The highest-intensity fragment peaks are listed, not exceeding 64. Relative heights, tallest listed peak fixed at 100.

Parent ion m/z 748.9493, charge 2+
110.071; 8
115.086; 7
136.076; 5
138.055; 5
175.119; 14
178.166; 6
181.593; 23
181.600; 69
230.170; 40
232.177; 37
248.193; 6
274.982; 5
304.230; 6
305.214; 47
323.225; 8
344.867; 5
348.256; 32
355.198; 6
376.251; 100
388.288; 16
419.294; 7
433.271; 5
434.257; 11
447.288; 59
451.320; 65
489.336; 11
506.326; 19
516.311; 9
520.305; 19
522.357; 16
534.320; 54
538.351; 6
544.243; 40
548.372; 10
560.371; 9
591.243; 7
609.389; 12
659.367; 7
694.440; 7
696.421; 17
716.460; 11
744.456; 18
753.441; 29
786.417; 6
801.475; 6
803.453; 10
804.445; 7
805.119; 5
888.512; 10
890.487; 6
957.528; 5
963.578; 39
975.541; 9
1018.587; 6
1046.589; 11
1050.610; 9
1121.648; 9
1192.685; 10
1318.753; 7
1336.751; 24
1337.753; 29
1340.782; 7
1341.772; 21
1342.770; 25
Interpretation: [TMTpro]-AASPLGSSAK[TMTpro] (secure)
Formula: C53[13C]14H115N13[15N]4O20; Precursor mass error: -1.0 ppm; Cleavages seen: 8 of 9; Organism: Mus musculus; Precursor neutral mass: 1495.884 Da; Order not fixed by the main ion series: P4-L5
Fragment ions: 376.251 b1, 451.320 y1, 447.288 b2, 534.320 b3, 305.214 cleaved tag, 963.578 y7, 348.256 a1, 753.441 y5, 506.326 a3, 744.456 b5, 696.421 y4, 522.357 y2, 609.389 y3, 1046.589 b9, 716.460 a5, 888.512 b7, 1121.648 y9, 975.541 b8, 1050.610 y8, 516.311 b3-H2O, 419.294 a2, 801.475 b6, 355.198 SPLG internal, 1018.587 a9, 957.528 b8-H2O

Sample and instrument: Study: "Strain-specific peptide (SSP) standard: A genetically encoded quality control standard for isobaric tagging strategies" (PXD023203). Sample species: Mus musculus. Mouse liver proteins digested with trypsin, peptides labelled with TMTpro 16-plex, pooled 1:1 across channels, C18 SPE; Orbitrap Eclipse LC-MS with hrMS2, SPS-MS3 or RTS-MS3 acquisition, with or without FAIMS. Conditions of this sample: material: liver; mixed channels: liver from 8 mouse strains (129S1/SvImJ, A/J, C57BL/6J, CAST/EiJ, NOD/ShiLtJ, NZO/HlLtJ, PWK/PhJ, WSB/EiJ). Protein digestion was performed with trypsin. These are HCD spectra acquired on Orbitrap Eclipse.